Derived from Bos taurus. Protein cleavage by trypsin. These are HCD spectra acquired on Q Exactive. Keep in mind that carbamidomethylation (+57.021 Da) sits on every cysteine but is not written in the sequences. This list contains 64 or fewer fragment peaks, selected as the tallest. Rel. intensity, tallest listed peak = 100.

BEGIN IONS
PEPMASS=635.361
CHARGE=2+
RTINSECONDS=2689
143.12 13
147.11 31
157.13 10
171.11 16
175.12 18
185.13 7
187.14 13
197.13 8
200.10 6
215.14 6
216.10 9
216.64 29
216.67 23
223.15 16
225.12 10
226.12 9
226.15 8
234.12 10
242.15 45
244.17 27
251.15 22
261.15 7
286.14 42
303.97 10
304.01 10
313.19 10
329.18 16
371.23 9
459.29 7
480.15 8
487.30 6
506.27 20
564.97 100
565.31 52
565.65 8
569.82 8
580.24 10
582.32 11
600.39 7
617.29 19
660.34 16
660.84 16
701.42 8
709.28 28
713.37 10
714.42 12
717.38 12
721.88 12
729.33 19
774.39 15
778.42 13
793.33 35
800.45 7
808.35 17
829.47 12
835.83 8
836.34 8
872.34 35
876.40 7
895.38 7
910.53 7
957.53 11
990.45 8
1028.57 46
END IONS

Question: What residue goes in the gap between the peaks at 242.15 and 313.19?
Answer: Observed 71.04, residue mass 71.04, matched to alanine (A).

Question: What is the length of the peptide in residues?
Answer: Residue count: 11.

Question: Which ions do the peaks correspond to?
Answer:
m/z 147.11: y1
m/z 459.29: y4
m/z 701.42: y6
m/z 829.47: y7
m/z 957.53: y8
m/z 1028.57: y9
m/z 242.15: b2
m/z 313.19: b3
m/z 329.18: y3-NH3
m/z 506.27: y9-NH3(2+)
m/z 569.82: y10-H2O(2+)
m/z 225.12: b2-NH3

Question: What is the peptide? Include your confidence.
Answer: LQAQQELLQAK [99%]

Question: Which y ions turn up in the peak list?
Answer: y1, y4, y6, y7, y8 and y9.

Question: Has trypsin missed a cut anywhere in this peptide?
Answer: Zero missed sites.

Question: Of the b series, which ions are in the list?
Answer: b2 and b3.